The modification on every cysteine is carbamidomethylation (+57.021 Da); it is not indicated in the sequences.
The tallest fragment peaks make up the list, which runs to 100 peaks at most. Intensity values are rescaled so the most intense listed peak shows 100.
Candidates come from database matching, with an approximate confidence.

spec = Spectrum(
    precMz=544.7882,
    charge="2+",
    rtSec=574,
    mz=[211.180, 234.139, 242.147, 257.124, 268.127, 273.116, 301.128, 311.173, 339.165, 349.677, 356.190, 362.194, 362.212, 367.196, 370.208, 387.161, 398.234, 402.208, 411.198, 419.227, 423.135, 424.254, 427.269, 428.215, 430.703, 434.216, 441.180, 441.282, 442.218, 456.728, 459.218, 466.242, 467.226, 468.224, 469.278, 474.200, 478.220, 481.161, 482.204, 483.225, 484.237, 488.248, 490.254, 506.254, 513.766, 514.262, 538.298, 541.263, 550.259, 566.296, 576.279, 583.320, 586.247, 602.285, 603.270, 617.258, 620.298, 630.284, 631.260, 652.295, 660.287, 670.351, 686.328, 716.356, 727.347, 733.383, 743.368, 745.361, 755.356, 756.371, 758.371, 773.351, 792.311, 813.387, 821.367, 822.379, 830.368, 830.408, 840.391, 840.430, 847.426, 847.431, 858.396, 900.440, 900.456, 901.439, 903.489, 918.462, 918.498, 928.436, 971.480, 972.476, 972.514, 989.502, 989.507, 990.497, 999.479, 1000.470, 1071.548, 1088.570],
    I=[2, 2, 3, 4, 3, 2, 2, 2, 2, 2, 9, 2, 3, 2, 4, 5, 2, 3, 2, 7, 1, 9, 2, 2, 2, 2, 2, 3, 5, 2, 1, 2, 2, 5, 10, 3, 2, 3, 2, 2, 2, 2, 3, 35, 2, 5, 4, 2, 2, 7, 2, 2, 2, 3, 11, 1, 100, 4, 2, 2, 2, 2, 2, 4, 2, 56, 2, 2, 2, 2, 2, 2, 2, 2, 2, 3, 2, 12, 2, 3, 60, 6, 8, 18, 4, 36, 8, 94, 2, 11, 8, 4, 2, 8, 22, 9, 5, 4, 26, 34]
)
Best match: VAANLNSGQSK
Est. probability: 0.99
Elemental formula: C44H77N15O17 | Cleavages seen: 7 of 10 | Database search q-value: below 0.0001 | Protein: Outer membrane receptor for ferrienterochelin and colicins (SAMN05444388_103236, A0A1M5KW87) | Protein positions: 499-509 | Measured neutral mass: 1087.562 Da | Order not fixed by the main ion series: G8-K11
Fragment matches:
mz,ion
242.147,b3
257.124,AAN internal
339.165,b4-NH3
356.190,b4
367.196,y7²⁺
370.208,AANL internal
387.161,NSGQ internal
419.227,y4
441.282,a5
469.278,b5
488.248,y5-H2O
506.254,y5
566.296,b6-NH3
583.320,b6
602.285,y6-H2O
603.270,y6-NH3
620.298,y6
670.351,b7
716.356,y7-NH3
733.383,y7
830.408,y8-NH3
847.426,y8
900.456,y9-H2O
901.439,y9-NH3
918.462,y9
971.480,y10-H2O
972.476,y10-NH3
989.502,y10
990.497,y10+i
1088.570,precursor

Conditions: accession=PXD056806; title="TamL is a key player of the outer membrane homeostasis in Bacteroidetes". Species: Flavobacterium johnsoniae. Conditions of this sample: medium: CYE medium. enzyme=trypsin. What were the spectra measured on? timsTOF Pro.